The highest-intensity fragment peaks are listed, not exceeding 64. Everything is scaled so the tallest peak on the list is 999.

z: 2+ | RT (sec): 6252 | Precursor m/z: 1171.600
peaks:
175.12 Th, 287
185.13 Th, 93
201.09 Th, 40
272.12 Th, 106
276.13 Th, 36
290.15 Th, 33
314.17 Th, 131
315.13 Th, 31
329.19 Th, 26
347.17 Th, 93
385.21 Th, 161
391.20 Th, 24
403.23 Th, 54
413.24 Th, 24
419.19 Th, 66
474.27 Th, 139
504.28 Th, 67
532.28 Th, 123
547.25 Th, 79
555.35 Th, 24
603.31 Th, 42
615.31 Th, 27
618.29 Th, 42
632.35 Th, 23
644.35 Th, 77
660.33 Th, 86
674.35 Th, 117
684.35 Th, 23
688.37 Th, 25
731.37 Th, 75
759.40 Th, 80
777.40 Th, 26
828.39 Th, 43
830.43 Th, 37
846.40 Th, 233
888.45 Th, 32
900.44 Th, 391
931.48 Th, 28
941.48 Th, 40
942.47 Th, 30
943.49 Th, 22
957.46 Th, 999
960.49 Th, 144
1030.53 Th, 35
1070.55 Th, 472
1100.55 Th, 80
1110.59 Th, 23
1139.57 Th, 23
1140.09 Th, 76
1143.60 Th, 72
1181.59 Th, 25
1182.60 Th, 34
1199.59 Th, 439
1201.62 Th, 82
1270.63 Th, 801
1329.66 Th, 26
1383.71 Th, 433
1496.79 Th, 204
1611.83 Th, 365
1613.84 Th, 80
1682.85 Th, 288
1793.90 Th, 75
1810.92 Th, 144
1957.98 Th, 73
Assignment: IAEAFQADLLAELGPEAEALDR (99%)
Mods: none | Formula: C103H164N26O36 | Monoisotopic mass: 2341.1802 Da | Matched intensity: 84% | Cleavages seen: 19 of 21 | Protein's organism: Paracoccus denitrificans
Peak annotations:
175.12	y1
185.13	b2
201.09	internal AE
272.12	internal AEA
276.13	internal FQ
290.15	y2
314.17	b3
315.13	internal QAD
347.17	internal AFQ
385.21	b4
403.23	y3
419.19	internal AEAF
474.27	y4
504.28	a5
532.28	b5
603.31	y5
660.33	b6
674.35	y6
731.37	b7
828.39	b8-H2O
846.40	b8
900.44	y8
941.48	b9-H2O
957.46	y9
1070.55	y10
1143.60	b11
1199.59	y11
1270.63	y12
1383.71	y13
1496.79	y14
1611.83	y15
1682.85	y16
1793.90	y17-NH3
1810.92	y17
1957.98	y18

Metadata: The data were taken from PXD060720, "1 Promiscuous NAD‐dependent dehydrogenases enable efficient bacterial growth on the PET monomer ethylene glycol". Sample: Paracoccus denitrificans SD1. The sample: material: cells. Proteins were proteolysed with trypsin. Acquisition: HCD on Orbitrap Exploris 480.